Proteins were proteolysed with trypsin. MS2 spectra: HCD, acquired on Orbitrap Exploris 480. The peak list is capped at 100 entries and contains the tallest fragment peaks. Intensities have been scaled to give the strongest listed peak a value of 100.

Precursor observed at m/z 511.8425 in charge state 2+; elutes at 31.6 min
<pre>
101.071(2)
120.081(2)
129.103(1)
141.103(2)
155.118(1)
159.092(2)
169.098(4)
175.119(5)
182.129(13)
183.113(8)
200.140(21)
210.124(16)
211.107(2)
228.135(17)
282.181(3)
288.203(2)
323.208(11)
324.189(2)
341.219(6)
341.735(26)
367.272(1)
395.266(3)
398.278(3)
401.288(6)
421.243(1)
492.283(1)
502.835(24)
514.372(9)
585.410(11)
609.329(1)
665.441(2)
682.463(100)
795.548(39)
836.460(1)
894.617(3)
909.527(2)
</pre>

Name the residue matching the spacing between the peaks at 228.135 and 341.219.
A gap of 113.084 fits leucine or isoleucine (L/I), residue mass 113.084.

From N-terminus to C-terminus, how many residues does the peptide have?
Residues: 9.

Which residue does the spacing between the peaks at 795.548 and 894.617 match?
Difference 99.069, in line with valine (V) (residue mass 99.068).

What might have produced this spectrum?
- QVLPAIIIR	0.99

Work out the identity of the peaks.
{"175.119": "y1", "288.203": "y2", "401.288": "y3", "514.372": "y4", "585.410": "y5", "682.463": "y6", "341.735": "y6++", "795.548": "y7", "398.278": "y7++", "894.617": "y8", "228.135": "b2", "341.219": "b3", "665.441": "y6-NH3", "210.124": "b2-H2O", "211.107": "b2-NH3", "323.208": "b3-H2O", "324.189": "b3-NH3", "421.243": "b4-NH3", "492.283": "b5-NH3", "101.071": "a1", "200.140": "a2", "502.835": "precursor-H2O++", "141.103": "PA-CO internal", "169.098": "PA internal", "282.181": "LPA internal", "395.266": "LPAI internal"}

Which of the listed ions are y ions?
y1, y2, y3, y4, y5, y6, y7 and y8.